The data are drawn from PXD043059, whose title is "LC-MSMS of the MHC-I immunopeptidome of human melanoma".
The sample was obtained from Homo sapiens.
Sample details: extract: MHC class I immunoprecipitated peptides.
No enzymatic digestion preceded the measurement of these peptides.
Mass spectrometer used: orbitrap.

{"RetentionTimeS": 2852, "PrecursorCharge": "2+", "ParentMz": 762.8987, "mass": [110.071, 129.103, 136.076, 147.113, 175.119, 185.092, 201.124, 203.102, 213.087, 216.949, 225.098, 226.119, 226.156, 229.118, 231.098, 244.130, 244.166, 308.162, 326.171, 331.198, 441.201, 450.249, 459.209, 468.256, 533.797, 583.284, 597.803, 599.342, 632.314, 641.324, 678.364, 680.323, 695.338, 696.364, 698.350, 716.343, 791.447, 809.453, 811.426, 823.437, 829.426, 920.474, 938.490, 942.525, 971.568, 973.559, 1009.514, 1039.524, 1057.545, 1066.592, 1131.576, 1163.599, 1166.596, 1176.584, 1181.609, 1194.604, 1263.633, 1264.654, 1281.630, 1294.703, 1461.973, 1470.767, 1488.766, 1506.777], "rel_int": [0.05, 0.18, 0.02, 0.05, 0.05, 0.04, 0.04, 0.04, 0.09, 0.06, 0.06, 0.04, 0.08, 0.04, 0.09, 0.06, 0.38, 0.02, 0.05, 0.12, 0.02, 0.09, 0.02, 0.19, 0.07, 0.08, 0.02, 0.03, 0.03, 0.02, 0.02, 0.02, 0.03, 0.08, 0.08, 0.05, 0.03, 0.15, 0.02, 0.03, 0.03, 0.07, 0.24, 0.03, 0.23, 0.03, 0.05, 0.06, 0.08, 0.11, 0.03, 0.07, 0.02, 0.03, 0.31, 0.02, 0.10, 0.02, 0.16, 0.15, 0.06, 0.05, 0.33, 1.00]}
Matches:
1. ETIDKELIDHSPK: high, 99%
Mods: none | Theoretical neutral mass: 1523.7831 Da | Error: -0.2 ppm | Intensity explained: 63% | Bonds covered: 11 of 12 | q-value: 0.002 | Organism: Homo sapiens
Peak assignments: {"244.17": "y2", "1181.61": "y10", "938.49": "y8", "468.26": "y4", "129.10": "y1-H2O", "1281.63": "b11", "809.45": "y7", "1294.70": "y11", "331.20": "y3", "1066.59": "y9", "1263.63": "b11-H2O", "450.25": "y4-H2O", "213.09": "b2-H2O", "231.10": "b2", "226.16": "y2-H2O", "1057.55": "b9", "583.28": "y5", "696.36": "y6", "533.80": "y9 2+", "920.47": "y8-H2O", "1163.60": "y10-H2O", "244.13": "int. DK", "225.10": "int. HS", "1039.52": "b9-H2O", "716.34": "b6", "110.07": "immonium H", "147.11": "y1", "326.17": "b3-H2O", "185.09": "int. SP", "229.12": "int. ID", "203.10": "a2", "201.12": "int. ID-CO", "829.43": "b7", "632.31": "b11-H2O 2+", "791.45": "y7-H2O", "1176.58": "b10-H2O", "942.53": "b8", "678.36": "y6-H2O", "441.20": "b4-H2O", "641.32": "b11 2+", "811.43": "b7-H2O", "597.80": "b10 2+", "1194.60": "b10", "459.21": "b4"}